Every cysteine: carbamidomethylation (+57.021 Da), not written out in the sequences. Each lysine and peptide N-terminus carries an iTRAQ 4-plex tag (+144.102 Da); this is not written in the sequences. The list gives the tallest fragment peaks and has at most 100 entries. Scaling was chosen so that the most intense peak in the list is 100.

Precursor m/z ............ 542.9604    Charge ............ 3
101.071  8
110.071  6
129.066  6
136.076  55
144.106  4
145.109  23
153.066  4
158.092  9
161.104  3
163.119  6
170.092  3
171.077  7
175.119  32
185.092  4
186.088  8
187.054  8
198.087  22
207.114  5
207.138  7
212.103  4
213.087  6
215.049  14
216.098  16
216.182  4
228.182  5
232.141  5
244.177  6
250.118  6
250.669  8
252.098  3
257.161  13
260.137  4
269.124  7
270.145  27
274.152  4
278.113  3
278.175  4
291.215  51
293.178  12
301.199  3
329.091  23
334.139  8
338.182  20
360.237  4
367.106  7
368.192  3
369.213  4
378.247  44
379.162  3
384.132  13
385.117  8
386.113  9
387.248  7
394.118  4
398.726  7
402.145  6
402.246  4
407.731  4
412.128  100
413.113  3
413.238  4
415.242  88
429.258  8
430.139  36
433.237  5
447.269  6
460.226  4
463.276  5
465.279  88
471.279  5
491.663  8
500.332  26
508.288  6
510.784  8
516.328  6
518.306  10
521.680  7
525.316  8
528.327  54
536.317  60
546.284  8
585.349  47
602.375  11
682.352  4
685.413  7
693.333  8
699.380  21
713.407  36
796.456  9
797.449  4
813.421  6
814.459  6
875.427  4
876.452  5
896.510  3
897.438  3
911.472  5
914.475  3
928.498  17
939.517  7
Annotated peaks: 291.22 [y1]; 378.25 [y2]; 465.28 [y3]; 536.32 [y4]; 699.38 [y5]; 813.42 [y6]; 914.48 [y7]; 244.18 [b1]; 301.20 [b2]; 415.24 [b3]; 528.33 [b4]; 585.35 [b5]; 713.41 [b6]; 814.46 [b7]; 928.50 [b8]; 360.24 [y2-H2O]; 447.27 [y3-H2O]; 518.31 [y4-H2O]; 682.35 [y5-NH3]; 897.44 [y7-NH3]; 911.47 [b8-NH3]; 216.18 [a1]; 387.25 [a3]; 500.33 [a4]; 685.41 [a6]; 158.09 [int. GQ-CO]; 186.09 [int. GQ]; 198.09 [int. TN-H2O]; 216.10 [int. TN]; 250.12 [int. NY-CO]; 278.11 [int. NY]; 379.16 [int. TNY]; 101.07 [immonium Q]; 136.08 [immonium Y]; 145.11 [tag ion]
Best hit: VGNIGQTNYASSK
Reliability: 99%
Mods: only the fixed ones | Mass error: -1.4 ppm | Explained intensity: 56% | Cleavages seen: 12 of 12 | Source protein: (3R)-3-hydroxyacyl-CoA dehydrogenase (Hsd17b8, P50171) | Position in protein: 159-171

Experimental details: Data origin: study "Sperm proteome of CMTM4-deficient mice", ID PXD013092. Species: Mus musculus. Sample conditions: material: sperm; itraq mix: Cmtm4 knockout and wild type. The peptides come from proteins digested with trypsin. Instrument | Q Exactive.